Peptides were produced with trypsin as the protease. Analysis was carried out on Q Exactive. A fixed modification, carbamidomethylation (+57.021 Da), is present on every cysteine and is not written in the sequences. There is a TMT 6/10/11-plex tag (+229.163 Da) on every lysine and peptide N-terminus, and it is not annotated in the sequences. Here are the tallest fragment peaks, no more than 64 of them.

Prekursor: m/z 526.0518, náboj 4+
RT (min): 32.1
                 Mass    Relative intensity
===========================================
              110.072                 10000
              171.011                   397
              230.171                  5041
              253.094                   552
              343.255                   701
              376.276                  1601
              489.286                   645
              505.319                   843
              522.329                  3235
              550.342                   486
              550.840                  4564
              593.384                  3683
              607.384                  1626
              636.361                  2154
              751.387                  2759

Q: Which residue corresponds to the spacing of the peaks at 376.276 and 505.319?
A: The observed gap, 129.043, agrees with the residue mass of glutamate (E), 129.043.

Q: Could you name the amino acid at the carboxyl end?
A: Lysine (K)

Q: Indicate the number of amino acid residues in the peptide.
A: 12 residues in total.

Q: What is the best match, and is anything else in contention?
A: LIDKDGIHDMEK
P(correct): 0.99

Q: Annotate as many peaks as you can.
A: 376.276 [y(1)] | 505.319 [y(2)] | 636.361 [y(3)] | 751.387 [y(4)] | 343.255 [b(1)] | 522.329 [b(5) 2+] | 550.840 [b(6) 2+] | 607.384 [b(7) 2+] | 489.286 [b(9) 3+] | 253.094 [int(HD)] | 110.072 [immonium H] | 230.171 [cleaved tag]

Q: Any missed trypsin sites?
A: Total missed: 1 (after K4).

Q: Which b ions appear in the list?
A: b1, b5, b6, b7 and b9.

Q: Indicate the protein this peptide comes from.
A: Proteasome subunit beta (psmb2, Q6DHI9), residues 182 to 193.